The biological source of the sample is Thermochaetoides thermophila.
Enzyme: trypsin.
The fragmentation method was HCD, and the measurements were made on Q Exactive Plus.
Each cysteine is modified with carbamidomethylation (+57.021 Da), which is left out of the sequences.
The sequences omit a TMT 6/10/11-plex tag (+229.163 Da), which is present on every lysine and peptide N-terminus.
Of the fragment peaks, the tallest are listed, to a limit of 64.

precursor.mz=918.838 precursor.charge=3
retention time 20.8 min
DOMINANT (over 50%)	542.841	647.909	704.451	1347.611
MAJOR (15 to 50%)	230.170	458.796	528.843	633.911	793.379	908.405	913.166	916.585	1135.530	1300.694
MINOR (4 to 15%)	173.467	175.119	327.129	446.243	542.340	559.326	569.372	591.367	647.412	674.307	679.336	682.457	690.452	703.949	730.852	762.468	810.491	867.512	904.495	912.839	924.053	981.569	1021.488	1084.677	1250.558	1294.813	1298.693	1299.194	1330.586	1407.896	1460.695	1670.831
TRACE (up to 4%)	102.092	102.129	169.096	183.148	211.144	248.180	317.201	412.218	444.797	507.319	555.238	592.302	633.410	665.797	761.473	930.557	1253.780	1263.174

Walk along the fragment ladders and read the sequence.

Charge 3+ and m/z 918.838 put the neutral mass of the precursor at 2753.492 Da.

Reading from the C-terminal end, the y series starts at water plus a proton (19.018):
y1 175.119: +156.101 = R
y? 592.302: +417.183 = an unassigned stretch
y? 679.336: +87.034 = S
y? 793.379: +114.043 = N
y? 908.405: +115.026 = D
y? 1021.488: +113.083 = L/I
y? 1135.530: +114.042 = N
y? 1250.558: +115.028 = D
y? 1347.611: +97.053 = P
y? 1460.695: +113.084 = L/I
y? 1670.831: +210.136 = a gap that could be L/I + P
From the end of the y ladder to the whole peptide (MH+): 1083.67 = an unassigned stretch

In the b series, reading runs from the N-terminus and begins at a proton (1.007):
b1 317.201: +316.194 = S with the terminal +229.16
b2 446.243: +129.042 = E
b3 559.326: +113.083 = L/I
b4 916.585: +357.259 = K(+229.16)
b6 1084.677: +168.092 = a gap that could be A + P
b8 1294.813: +210.136 = a gap that could be L/I + P
b9 1407.896: +113.083 = L/I

That gives SELK<gap 168.092><gap 210.136>LPDNLDNS<gap 417.183>R; these steps do not settle the rest. Leu and Ile weigh the same, so both are written L.

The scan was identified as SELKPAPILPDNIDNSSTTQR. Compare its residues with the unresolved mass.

- PA: calculated 168.090, observed 168.092
- PI: calculated 210.137, observed 210.136
- STTQ: calculated 417.186, observed 417.183
The whole peptide comes to 2753.497 Da, against 2753.492 measured.

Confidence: almost certain
Assigned peaks:
- 647.909: b8++
- 704.451: b9++
- 1347.611: y12
- 542.841: b6++
- 458.796: b4++
- 793.379: y7
- 1135.530: y10
- 913.166: prec-NH3+++
- 908.405: y8
- 916.585: b4
- 230.170: whole tag
- 591.367: b7++
- 810.491: b11++
- 1084.677: b6
- 1460.695: y13
- 1407.896: b9
- 674.307: y12++
- 1250.558: y11
- 1294.813: b8
- 981.569: b14++
- 867.512: b12++
- 1670.831: y15
- 912.839: prec-H2O+++
- 1330.586: y12-NH3
- 327.129: int(PDN)
- 446.243: b2
- 679.336: y6
- 175.119: y1
- 1021.488: y9
- 730.852: y13++
- 559.326: b3
- 924.053: b13++
- 507.319: b5++
- 555.238: int(PDNID)
- 592.302: y5
- 211.144: int(PI)
- 169.096: int(PA)
- 317.201: b1
- 665.797: y12-NH3++
- 183.148: int(PI-CO)